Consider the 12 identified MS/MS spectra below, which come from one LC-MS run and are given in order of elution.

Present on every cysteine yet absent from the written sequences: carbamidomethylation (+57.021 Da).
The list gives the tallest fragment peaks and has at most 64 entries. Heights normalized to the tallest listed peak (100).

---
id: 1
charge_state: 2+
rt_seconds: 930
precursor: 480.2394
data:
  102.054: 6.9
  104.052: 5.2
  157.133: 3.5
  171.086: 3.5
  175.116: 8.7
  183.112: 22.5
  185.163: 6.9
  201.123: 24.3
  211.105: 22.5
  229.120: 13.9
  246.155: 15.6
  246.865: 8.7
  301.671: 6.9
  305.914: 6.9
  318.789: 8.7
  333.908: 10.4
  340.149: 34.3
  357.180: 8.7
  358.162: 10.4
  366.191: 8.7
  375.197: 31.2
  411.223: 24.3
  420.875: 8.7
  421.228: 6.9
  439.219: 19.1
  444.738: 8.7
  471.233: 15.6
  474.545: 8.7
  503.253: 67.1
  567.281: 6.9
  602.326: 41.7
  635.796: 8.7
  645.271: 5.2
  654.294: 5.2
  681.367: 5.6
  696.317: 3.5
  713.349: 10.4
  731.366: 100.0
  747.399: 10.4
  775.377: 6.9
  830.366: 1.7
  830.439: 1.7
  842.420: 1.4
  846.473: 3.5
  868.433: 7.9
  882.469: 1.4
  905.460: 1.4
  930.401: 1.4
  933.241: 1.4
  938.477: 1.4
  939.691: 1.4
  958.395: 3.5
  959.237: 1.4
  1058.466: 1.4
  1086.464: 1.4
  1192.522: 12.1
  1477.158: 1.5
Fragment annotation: 102.05 (a1), 175.12 (y1), 201.12 (a2), 211.11 (b2-H2O), 229.12 (b2), 246.16 (y2), 301.67 (y5++), 340.15 (b3-H2O), 357.18 (y6-H2O++), 358.16 (b3), 366.19 (y6++), 375.20 (y3), 439.22 (b4-H2O), 471.23 (p-H2O++), 503.25 (y4), 567.28 (b5-H2O), 602.33 (y5), 696.32 (b6-H2O), 713.35 (y6-H2O), 731.37 (y6), 830.44 (y7)
Top candidate: EVEVQEAR
Estimated probability: 0.90
Other possibilities: -

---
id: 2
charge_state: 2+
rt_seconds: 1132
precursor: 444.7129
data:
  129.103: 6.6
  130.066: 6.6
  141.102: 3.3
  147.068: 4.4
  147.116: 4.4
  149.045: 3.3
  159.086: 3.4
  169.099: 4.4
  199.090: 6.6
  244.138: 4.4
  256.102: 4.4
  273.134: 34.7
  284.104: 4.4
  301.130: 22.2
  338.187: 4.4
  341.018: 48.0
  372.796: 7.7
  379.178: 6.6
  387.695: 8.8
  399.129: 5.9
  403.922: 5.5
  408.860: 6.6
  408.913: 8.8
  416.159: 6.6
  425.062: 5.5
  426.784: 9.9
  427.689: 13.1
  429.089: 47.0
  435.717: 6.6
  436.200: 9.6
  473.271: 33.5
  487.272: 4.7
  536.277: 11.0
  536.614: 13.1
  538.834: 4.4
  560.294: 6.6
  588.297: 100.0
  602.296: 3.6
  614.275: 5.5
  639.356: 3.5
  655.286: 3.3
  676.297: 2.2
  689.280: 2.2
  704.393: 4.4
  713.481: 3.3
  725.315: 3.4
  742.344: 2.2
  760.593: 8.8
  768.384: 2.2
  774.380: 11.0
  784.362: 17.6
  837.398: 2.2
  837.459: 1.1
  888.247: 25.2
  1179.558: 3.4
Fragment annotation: 129.10 (y1-H2O), 273.13 (a2), 284.10 (b2-NH3), 301.13 (b2), 379.18 (y7-NH3++), 387.70 (y7++), 399.13 (b3-NH3), 416.16 (b3), 435.72 (p-H2O++), 436.20 (p-NH3++), 473.27 (y5), 588.30 (y6), 774.38 (y7)
Top candidate: NWDGPTAK
Estimated probability: 0.90
Other possibilities: -

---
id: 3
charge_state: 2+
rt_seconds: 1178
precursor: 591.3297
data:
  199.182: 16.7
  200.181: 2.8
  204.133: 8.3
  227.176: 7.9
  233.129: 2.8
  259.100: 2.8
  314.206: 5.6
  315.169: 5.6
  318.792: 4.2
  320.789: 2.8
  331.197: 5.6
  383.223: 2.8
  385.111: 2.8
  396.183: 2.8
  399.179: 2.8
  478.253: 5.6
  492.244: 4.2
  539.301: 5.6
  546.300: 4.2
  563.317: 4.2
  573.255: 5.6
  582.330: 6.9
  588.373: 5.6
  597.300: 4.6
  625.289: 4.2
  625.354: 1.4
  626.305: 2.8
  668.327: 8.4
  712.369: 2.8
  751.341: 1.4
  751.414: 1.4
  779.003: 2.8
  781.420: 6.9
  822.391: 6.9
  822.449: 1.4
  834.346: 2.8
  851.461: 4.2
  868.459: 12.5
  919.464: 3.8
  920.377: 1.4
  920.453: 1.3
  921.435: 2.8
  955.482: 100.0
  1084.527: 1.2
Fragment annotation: 199.18 (a2), 227.18 (b2), 314.21 (b3), 331.20 (y3), 383.22 (b4-H2O), 478.25 (y9++), 539.30 (y5), 582.33 (p-H2O++), 625.35 (b6-H2O), 668.33 (y6), 781.42 (y7), 851.46 (b8), 868.46 (y8), 955.48 (y9)
Top candidate: LISSIEAHPSK
Estimated probability: 0.99
Other possibilities: -

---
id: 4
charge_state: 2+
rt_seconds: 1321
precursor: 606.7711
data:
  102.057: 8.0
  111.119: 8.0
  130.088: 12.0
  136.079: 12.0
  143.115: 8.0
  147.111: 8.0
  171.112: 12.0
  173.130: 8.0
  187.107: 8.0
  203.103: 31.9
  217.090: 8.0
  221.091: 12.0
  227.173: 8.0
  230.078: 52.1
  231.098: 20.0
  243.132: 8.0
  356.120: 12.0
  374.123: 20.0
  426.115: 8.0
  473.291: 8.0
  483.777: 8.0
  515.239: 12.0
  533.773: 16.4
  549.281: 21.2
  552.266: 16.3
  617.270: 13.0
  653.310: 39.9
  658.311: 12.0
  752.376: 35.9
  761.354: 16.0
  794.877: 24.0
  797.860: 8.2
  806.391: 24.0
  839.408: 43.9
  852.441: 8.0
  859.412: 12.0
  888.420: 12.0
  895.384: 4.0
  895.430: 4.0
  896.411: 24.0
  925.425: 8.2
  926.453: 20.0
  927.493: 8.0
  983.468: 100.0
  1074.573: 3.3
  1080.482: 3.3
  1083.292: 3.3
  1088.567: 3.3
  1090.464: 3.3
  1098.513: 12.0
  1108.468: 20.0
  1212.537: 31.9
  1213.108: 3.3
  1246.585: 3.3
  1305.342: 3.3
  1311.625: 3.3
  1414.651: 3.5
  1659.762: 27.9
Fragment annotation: 130.09 (y1-NH3), 147.11 (y1), 187.11 (SV internal), 203.10 (TE-CO internal), 230.08 (b2), 231.10 (TE internal), 356.12 (b4-H2O), 552.27 (y4), 653.31 (y5), 752.38 (y6), 839.41 (y7), 926.45 (y8), 983.47 (y9), 1080.48 (y10-H2O), 1098.51 (y10), 1212.54 (p)
Top candidate: NDGSSVTEEFK
Estimated probability: 0.99
Other possibilities: -

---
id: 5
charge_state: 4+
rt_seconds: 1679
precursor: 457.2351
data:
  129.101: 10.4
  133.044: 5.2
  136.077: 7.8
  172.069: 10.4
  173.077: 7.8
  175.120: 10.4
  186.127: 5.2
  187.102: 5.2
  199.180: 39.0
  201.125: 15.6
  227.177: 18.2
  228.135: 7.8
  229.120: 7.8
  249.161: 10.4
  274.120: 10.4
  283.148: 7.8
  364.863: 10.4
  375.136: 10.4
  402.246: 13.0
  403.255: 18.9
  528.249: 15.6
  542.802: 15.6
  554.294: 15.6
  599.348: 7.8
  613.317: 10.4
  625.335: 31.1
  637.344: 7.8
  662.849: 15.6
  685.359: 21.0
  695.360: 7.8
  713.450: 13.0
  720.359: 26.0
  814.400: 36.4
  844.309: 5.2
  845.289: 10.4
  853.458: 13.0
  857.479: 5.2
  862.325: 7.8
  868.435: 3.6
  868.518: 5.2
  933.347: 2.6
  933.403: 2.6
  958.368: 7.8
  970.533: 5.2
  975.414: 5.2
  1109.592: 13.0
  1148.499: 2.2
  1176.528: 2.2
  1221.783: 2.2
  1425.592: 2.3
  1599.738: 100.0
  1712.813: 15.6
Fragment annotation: 133.04 (immonium C(cam)), 175.12 (y1), 199.18 (a2), 201.13 (DI-CO internal), 227.18 (b2), 229.12 (DI internal), 274.12 (IC internal), 375.14 (CDV internal), 554.29 (y4), 613.32 (y10++), 625.34 (y5), 662.85 (y11++), 720.36 (y12++), 853.46 (y7), 1599.74 (y13), 1712.81 (y14)
Top candidate: IICDVDEKDIAEHLR
Estimated probability: 0.99
Other possibilities: -

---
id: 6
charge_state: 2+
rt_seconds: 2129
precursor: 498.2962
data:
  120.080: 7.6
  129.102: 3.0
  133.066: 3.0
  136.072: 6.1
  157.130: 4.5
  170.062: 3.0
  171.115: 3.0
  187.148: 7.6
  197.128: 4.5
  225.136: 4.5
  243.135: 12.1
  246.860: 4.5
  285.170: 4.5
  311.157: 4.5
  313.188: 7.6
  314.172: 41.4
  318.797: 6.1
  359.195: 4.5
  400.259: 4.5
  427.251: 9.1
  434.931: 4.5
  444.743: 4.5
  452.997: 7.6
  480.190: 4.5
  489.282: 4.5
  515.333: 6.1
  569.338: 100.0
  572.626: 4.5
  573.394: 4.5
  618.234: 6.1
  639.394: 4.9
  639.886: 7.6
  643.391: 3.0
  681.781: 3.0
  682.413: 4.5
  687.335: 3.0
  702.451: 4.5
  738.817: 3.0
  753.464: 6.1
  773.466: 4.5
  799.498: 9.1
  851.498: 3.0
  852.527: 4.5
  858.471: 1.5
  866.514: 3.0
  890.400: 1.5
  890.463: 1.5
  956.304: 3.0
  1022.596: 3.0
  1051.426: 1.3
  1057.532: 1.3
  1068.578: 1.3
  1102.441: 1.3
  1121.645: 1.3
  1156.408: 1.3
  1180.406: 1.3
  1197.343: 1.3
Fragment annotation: 243.14 (b2), 285.17 (y5++), 314.17 (b3), 427.25 (b4), 569.34 (y5), 682.41 (y6), 753.46 (y7)
Top candidate: [+42.0106]-SIAIPIPSR
Estimated probability: 0.90
Other possibilities: -

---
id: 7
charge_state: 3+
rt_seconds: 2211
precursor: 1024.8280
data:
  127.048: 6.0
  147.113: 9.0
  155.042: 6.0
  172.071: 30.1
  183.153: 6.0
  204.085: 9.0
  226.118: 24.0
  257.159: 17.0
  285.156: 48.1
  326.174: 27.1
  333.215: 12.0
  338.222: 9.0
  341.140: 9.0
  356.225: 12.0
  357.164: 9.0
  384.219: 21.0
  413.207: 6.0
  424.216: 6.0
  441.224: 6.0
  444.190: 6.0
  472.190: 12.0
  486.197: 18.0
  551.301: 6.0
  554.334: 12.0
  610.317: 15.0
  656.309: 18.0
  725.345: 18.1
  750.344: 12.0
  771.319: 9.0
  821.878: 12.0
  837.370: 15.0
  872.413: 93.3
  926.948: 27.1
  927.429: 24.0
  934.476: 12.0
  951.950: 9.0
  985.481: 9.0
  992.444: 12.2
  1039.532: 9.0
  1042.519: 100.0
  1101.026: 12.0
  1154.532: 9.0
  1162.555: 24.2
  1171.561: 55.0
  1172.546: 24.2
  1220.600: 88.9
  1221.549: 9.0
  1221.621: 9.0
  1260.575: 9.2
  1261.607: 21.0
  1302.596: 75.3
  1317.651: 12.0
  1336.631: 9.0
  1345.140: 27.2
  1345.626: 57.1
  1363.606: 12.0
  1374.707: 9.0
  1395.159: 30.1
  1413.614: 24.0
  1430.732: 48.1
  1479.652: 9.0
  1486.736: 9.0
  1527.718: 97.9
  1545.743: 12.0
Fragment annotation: 147.11 (y1), 172.07 (b2), 226.12 (PQ internal), 257.16 (a3), 285.16 (b3), 333.22 (y3), 384.22 (b4), 424.22 (b5-NH3), 486.20 (PQME internal), 554.33 (b6), 610.32 (y5), 656.31 (PQMEGI internal), 725.35 (y6), 821.88 (y14++), 872.41 (y7), 926.95 (y16++), 985.48 (y8), 1042.52 (y9), 1101.03 (b21++), 1154.53 (y10-NH3), 1171.56 (y10), 1220.60 (b12), 1302.60 (y11), 1317.65 (b13), 1336.63 (y24-NH3++), 1345.14 (y24++), 1413.61 (y12-NH3), 1430.73 (b14), 1527.72 (y13), 1545.74 (b15)
Top candidate: GNIVGLNQHTGEPIDPQMEGIFDNYSVK
Estimated probability: 0.99
Other possibilities: -

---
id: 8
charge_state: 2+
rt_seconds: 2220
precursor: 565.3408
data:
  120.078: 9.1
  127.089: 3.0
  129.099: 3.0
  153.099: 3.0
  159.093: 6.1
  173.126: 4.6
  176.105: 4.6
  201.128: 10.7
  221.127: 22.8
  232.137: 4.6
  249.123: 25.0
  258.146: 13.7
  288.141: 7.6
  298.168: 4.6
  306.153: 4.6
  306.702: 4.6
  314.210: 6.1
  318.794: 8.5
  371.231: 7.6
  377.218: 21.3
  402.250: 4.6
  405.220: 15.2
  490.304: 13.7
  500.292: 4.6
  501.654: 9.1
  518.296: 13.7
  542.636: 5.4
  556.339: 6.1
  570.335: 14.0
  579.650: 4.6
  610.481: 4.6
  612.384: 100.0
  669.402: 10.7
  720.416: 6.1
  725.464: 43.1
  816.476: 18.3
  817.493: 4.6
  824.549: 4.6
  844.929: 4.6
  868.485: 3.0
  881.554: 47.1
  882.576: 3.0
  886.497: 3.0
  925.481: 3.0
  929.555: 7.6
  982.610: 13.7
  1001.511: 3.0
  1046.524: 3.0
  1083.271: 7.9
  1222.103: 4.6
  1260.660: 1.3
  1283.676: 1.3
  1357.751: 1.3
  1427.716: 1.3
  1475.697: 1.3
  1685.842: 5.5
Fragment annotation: 120.08 (immonium F), 221.13 (a2), 232.14 (y2), 249.12 (b2), 258.15 (TGV internal), 371.23 (TGVL internal), 377.22 (a4), 402.25 (y4), 405.22 (b4), 490.30 (a5), 500.29 (b5-H2O), 518.30 (b5), 556.34 (p-H2O++), 612.38 (y6), 725.46 (y7), 824.55 (y8), 881.55 (y9), 982.61 (y10)
Top candidate: FTGVLPIGLGR
Estimated probability: 0.99
Other possibilities: -

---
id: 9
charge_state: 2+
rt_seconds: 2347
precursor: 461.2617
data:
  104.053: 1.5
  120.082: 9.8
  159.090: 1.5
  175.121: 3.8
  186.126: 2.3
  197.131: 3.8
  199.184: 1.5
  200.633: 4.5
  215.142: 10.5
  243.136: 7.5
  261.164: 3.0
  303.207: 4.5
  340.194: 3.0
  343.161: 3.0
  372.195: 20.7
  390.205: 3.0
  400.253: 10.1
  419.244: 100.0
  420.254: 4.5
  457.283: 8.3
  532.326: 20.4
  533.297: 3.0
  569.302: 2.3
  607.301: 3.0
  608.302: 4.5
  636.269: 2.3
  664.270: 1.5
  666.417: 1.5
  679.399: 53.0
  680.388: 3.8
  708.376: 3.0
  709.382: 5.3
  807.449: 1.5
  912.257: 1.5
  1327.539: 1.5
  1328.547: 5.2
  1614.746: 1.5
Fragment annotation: 120.08 (immonium F), 175.12 (y1), 215.14 (a2), 243.14 (b2), 261.16 (LF internal), 372.20 (b3-H2O), 390.21 (b3), 419.24 (y3), 532.33 (y4), 679.40 (y5)
Top candidate: ELFLPFR
Estimated probability: 0.95
Other possibilities: -

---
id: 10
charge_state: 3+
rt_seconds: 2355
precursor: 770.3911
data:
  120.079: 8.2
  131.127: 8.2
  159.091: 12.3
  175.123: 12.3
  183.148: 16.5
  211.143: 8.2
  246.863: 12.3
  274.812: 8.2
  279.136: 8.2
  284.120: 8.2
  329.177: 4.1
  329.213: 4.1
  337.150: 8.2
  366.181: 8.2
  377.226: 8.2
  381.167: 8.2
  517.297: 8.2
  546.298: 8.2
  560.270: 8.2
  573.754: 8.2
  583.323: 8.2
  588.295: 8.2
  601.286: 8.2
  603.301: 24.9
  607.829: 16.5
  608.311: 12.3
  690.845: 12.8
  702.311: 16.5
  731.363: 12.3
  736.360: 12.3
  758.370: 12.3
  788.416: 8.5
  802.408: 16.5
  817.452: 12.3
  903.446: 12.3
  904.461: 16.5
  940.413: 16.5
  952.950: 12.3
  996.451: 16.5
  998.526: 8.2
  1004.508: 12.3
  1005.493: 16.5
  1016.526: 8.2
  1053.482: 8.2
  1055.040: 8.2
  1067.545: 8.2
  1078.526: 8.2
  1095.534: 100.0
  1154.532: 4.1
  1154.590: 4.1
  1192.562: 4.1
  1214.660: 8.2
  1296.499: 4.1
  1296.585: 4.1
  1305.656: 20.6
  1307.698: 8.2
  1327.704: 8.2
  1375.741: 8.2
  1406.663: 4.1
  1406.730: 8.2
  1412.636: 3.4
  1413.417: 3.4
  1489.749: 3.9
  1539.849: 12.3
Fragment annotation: 120.08 (immonium F), 366.18 (y6++), 546.30 (y4), 603.30 (y5), 607.83 (y11++), 731.36 (y6), 802.41 (y7), 903.45 (y8), 996.45 (b9), 1004.51 (y9), 1095.53 (b10), 1192.56 (b11), 1214.66 (y11), 1305.66 (b12), 1406.73 (b13), 1489.75 (b14-H2O)
Top candidate: [-17.0265]-QFFIDHPGAVPITTAQGEELR
Estimated probability: 0.90
Other possibilities: -

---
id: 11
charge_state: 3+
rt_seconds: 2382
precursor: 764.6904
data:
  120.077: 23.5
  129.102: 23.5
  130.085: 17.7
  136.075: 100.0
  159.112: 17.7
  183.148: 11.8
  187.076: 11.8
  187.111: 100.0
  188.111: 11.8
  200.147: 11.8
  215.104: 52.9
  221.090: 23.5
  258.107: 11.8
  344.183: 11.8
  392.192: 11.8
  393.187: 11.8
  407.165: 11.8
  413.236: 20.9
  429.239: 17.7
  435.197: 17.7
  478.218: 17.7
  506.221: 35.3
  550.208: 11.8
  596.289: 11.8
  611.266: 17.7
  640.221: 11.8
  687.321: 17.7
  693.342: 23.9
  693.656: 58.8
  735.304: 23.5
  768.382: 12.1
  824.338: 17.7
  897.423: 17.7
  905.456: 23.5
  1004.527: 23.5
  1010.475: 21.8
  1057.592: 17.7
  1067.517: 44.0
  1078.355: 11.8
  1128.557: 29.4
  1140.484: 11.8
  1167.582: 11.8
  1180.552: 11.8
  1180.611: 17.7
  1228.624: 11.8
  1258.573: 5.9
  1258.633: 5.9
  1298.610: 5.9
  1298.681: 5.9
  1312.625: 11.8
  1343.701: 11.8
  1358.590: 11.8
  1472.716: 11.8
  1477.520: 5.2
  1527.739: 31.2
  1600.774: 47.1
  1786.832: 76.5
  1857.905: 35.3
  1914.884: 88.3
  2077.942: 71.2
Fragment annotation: 129.10 (y1-H2O), 130.09 (y1-NH3), 136.08 (immonium Y), 187.11 (a2), 215.10 (b2), 221.09 (YG internal), 258.11 (EQ internal), 429.24 (y4), 506.22 (b5), 897.42 (y8), 1010.48 (y9), 1067.52 (y10), 1180.61 (y11), 1600.77 (y14), 1786.83 (y15), 1857.91 (y16), 1914.88 (y17), 2077.94 (y18)
Top candidate: DVYGAWEQYLGLEHSDNAPK
Estimated probability: 0.99
Other possibilities: -

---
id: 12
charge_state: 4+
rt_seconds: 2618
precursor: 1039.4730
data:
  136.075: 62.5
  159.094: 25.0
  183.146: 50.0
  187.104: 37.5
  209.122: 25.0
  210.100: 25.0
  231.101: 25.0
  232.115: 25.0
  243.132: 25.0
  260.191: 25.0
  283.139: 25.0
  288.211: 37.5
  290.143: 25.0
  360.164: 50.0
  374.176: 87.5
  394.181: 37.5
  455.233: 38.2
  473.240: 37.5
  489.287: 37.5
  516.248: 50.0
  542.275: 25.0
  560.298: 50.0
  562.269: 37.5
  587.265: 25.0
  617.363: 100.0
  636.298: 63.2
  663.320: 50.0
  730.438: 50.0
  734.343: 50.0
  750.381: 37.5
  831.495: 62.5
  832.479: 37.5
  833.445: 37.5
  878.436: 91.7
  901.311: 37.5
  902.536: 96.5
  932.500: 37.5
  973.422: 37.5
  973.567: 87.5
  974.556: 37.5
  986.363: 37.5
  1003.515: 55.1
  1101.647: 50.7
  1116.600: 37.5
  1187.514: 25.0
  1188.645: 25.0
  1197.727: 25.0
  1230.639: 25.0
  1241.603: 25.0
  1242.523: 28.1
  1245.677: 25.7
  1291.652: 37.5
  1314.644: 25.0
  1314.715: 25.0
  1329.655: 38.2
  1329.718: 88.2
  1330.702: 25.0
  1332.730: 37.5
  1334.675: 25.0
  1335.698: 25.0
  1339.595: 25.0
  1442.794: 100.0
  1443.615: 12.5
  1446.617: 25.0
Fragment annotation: 159.09 (immonium W), 516.25 (b6), 617.36 (y5), 730.44 (y6), 734.34 (b8), 831.50 (y7), 902.54 (y8), 973.57 (y9), 1101.65 (y10), 1188.65 (y11), 1242.52 (b22++), 1245.68 (y12), 1314.72 (y13-H2O), 1332.73 (y13), 1446.62 (b26-H2O++)
Top candidate: AATSGQAFPQCVFDHWEMMSSDPLESGSQAATLVTEIR
Estimated probability: 0.90
Other possibilities: -

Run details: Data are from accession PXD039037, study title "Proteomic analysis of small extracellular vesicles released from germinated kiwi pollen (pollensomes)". Sample organism: Actinidia chinensis. Experimental condition: material: extracellular vesicles from pollen; treatment: germinated pollen; medium: germination medium (10% sucrose, boric acid, calcium nitrate). Proteolytic enzyme: trypsin. The spectra were recorded on TripleTOF 6600.